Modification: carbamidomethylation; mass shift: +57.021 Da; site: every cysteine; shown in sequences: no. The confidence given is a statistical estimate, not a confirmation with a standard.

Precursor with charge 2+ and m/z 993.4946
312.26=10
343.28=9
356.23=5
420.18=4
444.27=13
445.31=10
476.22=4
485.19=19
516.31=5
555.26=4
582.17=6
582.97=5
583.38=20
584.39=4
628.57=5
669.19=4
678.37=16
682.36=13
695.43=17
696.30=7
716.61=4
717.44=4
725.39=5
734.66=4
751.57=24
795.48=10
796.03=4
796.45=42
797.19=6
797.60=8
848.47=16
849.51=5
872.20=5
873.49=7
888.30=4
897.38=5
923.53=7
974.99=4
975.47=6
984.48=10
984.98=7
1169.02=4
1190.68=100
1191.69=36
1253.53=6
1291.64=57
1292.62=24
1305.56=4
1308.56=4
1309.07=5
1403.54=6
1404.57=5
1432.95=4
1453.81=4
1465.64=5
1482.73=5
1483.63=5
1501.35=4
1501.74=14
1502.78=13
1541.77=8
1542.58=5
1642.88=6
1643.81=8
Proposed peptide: [Formyl]-LVDEPITPSSAGLTTEEAK, probability 90%
Mods: formylation on the N-terminus
Molecular formula: C85H140N20O34
Error: -4.7 ppm
Matched intensity: 61%
Bond coverage: 9 of 18
From protein: Plasma membrane ATPase (AB1Y20_014485, A0AB34IDV0)
Location: 7-25
Order not fixed by the main ion series: L1-V2, P8-A11, G12-L13, E16-K19
Interpreted peaks: y12 (1190.68); y13 (1291.64); b7 (796.45); y12 isotope (1191.69); y15^2 (751.57); y13 isotope (1292.62); b4 (485.19); b6 (695.43); y8 (848.47); y6 (678.37); y15 (1501.74); y15 isotope (1502.78); parent-H2O^2 (984.48); y17^2 (873.49); b6 isotope (696.30); b5 (582.17); b3 (356.23); y8 isotope (849.51); y4 (476.22); b13 (1308.56)

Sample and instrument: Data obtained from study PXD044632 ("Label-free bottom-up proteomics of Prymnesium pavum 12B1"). Organism: Prymnesium parvum. Experimental condition: strain: 12B1; material: lyophilized cell pellet; extract: tryptic peptides (urea/SDS lysate). Digestion enzyme: trypsin. The mass spectrometer used was Orbitrap Fusion, with CID as the fragmentation method. Fragment masses are of low resolution, good to about 0.5 m/z.